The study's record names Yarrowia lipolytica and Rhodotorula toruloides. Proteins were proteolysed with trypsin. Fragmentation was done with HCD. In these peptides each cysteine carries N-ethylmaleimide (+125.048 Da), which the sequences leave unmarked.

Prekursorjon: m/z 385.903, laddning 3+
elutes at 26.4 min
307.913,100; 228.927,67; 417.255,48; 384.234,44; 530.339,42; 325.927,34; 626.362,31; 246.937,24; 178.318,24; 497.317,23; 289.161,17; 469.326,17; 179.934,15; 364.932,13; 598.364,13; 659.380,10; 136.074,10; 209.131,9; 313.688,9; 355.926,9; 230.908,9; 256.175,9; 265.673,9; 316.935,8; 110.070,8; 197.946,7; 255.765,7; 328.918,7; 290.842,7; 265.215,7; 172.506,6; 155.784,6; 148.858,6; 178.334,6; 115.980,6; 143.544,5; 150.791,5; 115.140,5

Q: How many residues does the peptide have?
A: 10 residues long.

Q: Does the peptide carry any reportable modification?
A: Negative.

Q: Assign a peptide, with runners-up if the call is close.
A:
* RVQLELGGRK | 0.99

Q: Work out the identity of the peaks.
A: 417.255 = y4, 384.234 = b3, 530.339 = y5, 626.362 = b5, 497.317 = b4, 469.326 = a4, 598.364 = a5, 659.380 = y6, 209.131 = y4 2+, 256.175 = b2, 265.673 = y5 2+

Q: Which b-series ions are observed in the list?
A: b2, b3, b4 and b5.

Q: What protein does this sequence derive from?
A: FGENESH: predicted gene_1.535 protein (FGENESH: predicted gene_1.535, A0A0K3C4U7, Rhodotorula toruloides), residues 98 to 107; it is shared, with other genes numbering 2.

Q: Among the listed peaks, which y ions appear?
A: y4, y5 and y6.